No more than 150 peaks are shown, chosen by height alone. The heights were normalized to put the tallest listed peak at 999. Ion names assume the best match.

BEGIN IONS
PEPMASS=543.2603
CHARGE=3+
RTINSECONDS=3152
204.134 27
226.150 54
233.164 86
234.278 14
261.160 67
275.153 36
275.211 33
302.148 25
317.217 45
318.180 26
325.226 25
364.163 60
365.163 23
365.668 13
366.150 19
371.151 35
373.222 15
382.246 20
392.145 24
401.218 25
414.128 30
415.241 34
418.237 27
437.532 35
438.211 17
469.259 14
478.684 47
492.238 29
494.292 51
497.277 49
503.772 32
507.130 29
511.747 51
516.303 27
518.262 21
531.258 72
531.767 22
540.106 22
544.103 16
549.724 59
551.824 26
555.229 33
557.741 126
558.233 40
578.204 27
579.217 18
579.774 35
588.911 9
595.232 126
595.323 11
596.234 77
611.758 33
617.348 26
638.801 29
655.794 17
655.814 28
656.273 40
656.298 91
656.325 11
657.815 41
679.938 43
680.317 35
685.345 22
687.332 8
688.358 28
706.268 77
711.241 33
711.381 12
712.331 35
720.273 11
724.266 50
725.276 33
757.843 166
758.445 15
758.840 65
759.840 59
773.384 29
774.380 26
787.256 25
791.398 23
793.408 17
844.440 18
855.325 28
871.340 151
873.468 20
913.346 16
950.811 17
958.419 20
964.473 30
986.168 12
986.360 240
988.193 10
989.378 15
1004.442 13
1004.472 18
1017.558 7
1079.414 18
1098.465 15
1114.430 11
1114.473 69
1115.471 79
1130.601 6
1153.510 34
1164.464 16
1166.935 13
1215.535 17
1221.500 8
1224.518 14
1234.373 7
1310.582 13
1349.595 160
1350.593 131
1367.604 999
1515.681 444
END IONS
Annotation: 204.13 y2 | 364.16 y3 | 595.23 y5 | 724.27 y6 | 871.34 y7 | 986.36 y8 | 1114.47 y9 | 557.74 y9 2+ | 1310.58 y11 | 655.79 y11 2+ | 437.53 y11 3+ | 1367.60 y12 | 757.84 y13 2+ | 261.16 b2 | 318.18 b3 | 578.20 y5-NH3 | 706.27 y6-H2O | 1349.60 y12-H2O | 233.16 a2 | 302.15 internal FGP | 382.25 internal GPVK | 392.15 internal DFE | 401.22 internal FGPV | 596.23 y5 iso1 | 725.28 y6 iso1 | 1115.47 y9 iso1 | 1350.59 y12-H2O iso1
Suggested sequence: IFGPVKDFEC[+57.0215]AC[+57.0215]GK
Reliability: near certain, 99%
Other candidates: -
Mods: carbamidomethylation on C10 and carbamidomethylation on C12
Theoretical neutral mass: 1626.7534 Da
Share of listed intensity explained: 52%
Source protein: DNA-directed RNA polymerase subunit beta' (rpoC, A5FIJ4)
Residues: 61-74
Species: Flavobacterium johnsoniae
Measured neutral mass: 1626.759 Da
Order not shown by the fragments: P4-V5, C10-A11, G13-K14

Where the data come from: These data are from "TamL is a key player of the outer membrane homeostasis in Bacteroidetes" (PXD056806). Source species: Flavobacterium johnsoniae. The sample: medium: CYE medium. The proteins underwent trypsin digestion. Mass spectrometer used: timsTOF Pro.